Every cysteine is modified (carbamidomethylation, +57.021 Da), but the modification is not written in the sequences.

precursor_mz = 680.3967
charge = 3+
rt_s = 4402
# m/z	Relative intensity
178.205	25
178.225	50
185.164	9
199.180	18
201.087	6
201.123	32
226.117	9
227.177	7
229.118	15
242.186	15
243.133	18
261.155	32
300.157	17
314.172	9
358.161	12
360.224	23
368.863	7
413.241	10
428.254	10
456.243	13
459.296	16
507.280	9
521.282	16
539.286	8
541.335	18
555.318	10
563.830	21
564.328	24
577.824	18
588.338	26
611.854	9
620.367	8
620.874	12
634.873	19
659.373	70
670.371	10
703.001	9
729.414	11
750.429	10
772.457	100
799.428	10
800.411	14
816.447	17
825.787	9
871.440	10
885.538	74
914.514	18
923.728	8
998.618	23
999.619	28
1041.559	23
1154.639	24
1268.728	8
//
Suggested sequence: LKDAIEEK(+114.04)IIIAEVVNK
Match confidence: very high, 99%
Modifications: a diglycine remnant of ubiquitin on K8
Precursor error: +0.4 ppm
Bonds covered: 13 of 16
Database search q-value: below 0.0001
Taxon: Homo sapiens
Stretches of unproven order: L1-K2, D3-A4, N16-K17
What each peak is: 199.180 (int II-CO); 201.087 (int AE); 201.123 (int EV-CO); 227.177 (int II); 229.118 (int EV); 242.186 (b2); 243.133 (int IE); 261.155 (y2); 300.157 (int DAI); 314.172 (int AIE); 360.224 (y3); 413.241 (int IAEV); 428.254 (b4); 459.296 (y4); 521.282 (b8(2+)); 541.335 (b5); 577.824 (b9(2+)); 588.338 (y5); 620.874 (y10(2+)); 659.373 (y6); 670.371 (b6); 772.457 (y7); 799.428 (b7); 885.538 (y8); 998.618 (y9); 999.619 (y9 iso1); 1041.559 (b8); 1154.639 (b9)

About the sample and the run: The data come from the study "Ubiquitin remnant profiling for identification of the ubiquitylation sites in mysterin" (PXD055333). The sample derives from Homo sapiens. Conditions of this sample: strain: HEK293T; material: cells; genotype: mysterin ATPase mutant (K2426A/K2775A) overexpression; extract: K-ε-GG ubiquitin remnant peptide enrichment. Protease for the digest: trypsin. Acquisition: HCD on Orbitrap Fusion Lumos.